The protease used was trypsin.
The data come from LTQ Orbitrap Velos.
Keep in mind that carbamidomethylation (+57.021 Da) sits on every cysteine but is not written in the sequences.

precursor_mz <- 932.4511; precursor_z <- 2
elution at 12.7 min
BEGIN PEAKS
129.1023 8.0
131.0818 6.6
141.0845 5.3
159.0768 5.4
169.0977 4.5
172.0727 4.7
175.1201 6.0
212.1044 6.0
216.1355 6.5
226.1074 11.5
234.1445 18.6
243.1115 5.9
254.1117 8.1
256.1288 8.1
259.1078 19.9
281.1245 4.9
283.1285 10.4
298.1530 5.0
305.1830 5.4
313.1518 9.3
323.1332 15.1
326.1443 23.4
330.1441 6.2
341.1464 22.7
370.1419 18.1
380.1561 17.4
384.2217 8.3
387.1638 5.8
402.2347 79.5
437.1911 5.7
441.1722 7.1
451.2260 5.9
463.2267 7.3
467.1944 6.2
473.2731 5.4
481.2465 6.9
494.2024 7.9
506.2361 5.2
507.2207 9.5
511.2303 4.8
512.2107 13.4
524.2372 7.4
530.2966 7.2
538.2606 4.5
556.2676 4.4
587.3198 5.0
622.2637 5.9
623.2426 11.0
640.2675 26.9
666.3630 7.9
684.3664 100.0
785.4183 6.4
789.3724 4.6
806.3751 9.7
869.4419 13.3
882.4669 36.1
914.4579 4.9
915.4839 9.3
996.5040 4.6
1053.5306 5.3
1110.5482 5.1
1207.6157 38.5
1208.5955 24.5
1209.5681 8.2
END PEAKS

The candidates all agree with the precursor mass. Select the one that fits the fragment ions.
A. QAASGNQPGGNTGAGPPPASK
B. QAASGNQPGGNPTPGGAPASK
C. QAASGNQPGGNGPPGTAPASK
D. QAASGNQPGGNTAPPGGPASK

B

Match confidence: 0.99
Fragment assignments:
234.1445: y2 +SK
305.1830: y3 +A
402.2347: y4 +P
473.2731: y5 +A
530.2966: y6 +G
587.3198: y7 +G
684.3664: y8 +P
785.4183: y9 +T
882.4669: y10 +P
996.5040: y11 +N
1053.5306: y12 +G
1110.5482: y13 +G
1207.6157: y14 +P
129.1023: y1-H2O
216.1355: y2-H2O
384.2217: y4-H2O
666.3630: y8-H2O
254.1117: b3-NH3
341.1464: b4-NH3
511.2303: b6-H2O
512.2107: b6-NH3
640.2675: b7-NH3
131.0818: int. AS-CO
159.0768: int. AS
169.0977: int. AP
172.0727: int. GN
212.1044: int. NP
256.1288: int. TPG
313.1518: int. NPT
326.1443: int. PGGN
387.1638: int. SGNQ